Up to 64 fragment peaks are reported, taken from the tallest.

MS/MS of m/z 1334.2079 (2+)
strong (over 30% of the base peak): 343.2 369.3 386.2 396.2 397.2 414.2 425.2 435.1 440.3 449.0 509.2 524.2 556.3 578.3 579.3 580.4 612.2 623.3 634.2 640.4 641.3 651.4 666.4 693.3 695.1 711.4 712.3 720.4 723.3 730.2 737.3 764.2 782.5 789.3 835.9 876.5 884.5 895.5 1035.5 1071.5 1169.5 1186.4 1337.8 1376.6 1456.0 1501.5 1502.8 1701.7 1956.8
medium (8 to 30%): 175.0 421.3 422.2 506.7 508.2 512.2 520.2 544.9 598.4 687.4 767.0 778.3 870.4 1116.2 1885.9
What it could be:
* ASAALILAALAAEGETTFQGLQHLDR (probable)
PTMs: none
Error: -0.6 ppm
Order not shown by the fragments: A1-L5, A12-E13, G14-D25
Explained peaks: 175.0 = y1, 396.2 = b5-H2O, 414.2 = b5, 509.2 = b6-H2O, 640.4 = b7, 693.3 = b8-H2O, 711.4 = b8, 782.5 = b9, 895.5 = b10, 1501.5 = y13, 1701.7 = y15, 1885.9 = y17, 1956.8 = y18

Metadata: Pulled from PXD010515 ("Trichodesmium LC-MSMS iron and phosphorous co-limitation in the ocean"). Biological source: Trichodesmium erythraeum IMS101. Trichodesmium erythraeum IMS101 was grown under replete, iron-limited, phosphorus-limited and Fe/P co-limited conditions. Cell lines had been selected under 380 or 750 ppm CO2 for about 7 years. The study compares label-free proteomes across nutrient and CO2 treatments with three biological replicates each. Conditions of this sample: strain: IMS101. Proteins were cut into peptides with trypsin. Data were collected on Orbitrap Fusion. Fragments were measured at unit resolution, so match them within 0.5 m/z.